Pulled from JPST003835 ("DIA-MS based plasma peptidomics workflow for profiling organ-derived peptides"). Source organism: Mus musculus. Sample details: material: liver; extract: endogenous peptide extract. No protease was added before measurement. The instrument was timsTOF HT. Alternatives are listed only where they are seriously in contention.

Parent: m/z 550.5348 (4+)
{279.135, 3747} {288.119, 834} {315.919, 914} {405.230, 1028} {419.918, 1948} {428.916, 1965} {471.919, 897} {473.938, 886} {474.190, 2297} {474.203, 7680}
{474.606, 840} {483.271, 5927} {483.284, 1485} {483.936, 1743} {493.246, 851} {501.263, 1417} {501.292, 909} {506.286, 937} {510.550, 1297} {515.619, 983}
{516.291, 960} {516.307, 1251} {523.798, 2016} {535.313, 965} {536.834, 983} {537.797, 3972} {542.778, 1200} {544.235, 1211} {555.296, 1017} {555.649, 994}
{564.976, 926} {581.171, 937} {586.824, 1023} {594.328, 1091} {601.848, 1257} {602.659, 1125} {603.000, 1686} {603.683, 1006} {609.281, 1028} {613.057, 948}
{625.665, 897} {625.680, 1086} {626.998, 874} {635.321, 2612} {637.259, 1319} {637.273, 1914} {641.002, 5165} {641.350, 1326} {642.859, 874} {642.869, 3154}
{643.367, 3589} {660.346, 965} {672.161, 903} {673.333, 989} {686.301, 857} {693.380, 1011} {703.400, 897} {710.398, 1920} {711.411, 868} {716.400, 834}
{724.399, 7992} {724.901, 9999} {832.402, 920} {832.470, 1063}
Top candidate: GKRVPRDAGHPLYPFNDPY
Estimated confidence: high
Could also be: nothing close
Mods: none
Formula: C101H147N29O27
Monoisotopic mass: 2198.1021 Da
Intensity explained: 49%
Protein match: Aldo-keto reductase family 1 member A1 (Akr1a1, Q9JII6)
Position in protein: 307-325
Taxon: Mus musculus
Stretches of unproven order: G1-H10, P11-L12, F15-N16, P18-Y19
Marked peaks:
{279.135, 3747}[y_2+] {288.119, 834}[unassigned] {315.919, 914}[unassigned] {405.230, 1028}[unassigned] {419.918, 1948}[unassigned] {428.916, 1965}[b_12+++] {471.919, 897}[unassigned] {473.938, 886}[unassigned] {474.190, 2297}[unassigned] {474.203, 7680}[internal PFND]
{474.606, 840}[unassigned] {483.271, 5927}[b_13+++] {483.284, 1485}[unassigned] {483.936, 1743}[unassigned] {493.246, 851}[unassigned] {501.263, 1417}[unassigned] {501.292, 909}[unassigned] {506.286, 937}[unassigned] {510.550, 1297}[unassigned] {515.619, 983}[b_14+++]
{516.291, 960}[unassigned] {516.307, 1251}[unassigned] {523.798, 2016}[unassigned] {535.313, 965}[unassigned] {536.834, 983}[unassigned] {537.797, 3972}[b_10++] {542.778, 1200}[unassigned] {544.235, 1211}[unassigned] {555.296, 1017}[unassigned] {555.649, 994}[unassigned]
{564.976, 926}[unassigned] {581.171, 937}[unassigned] {586.824, 1023}[unassigned] {594.328, 1091}[unassigned] {601.848, 1257}[unassigned] {602.659, 1125}[b_16+++] {603.000, 1686}[unassigned] {603.683, 1006}[unassigned] {609.281, 1028}[unassigned] {613.057, 948}[unassigned]
{625.665, 897}[unassigned] {625.680, 1086}[unassigned] {626.998, 874}[unassigned] {635.321, 2612}[unassigned] {637.259, 1319}[y_5-H2O+] {637.273, 1914}[unassigned] {641.002, 5165}[b_17+++] {641.350, 1326}[unassigned] {642.859, 874}[unassigned] {642.869, 3154}[b_12++]
{643.367, 3589}[b_12++ 13C] {660.346, 965}[unassigned] {672.161, 903}[unassigned] {673.333, 989}[unassigned] {686.301, 857}[unassigned] {693.380, 1011}[unassigned] {703.400, 897}[unassigned] {710.398, 1920}[unassigned] {711.411, 868}[unassigned] {716.400, 834}[unassigned]
{724.399, 7992}[b_13++] {724.901, 9999}[b_13++ 13C] {832.402, 920}[unassigned] {832.470, 1063}[unassigned]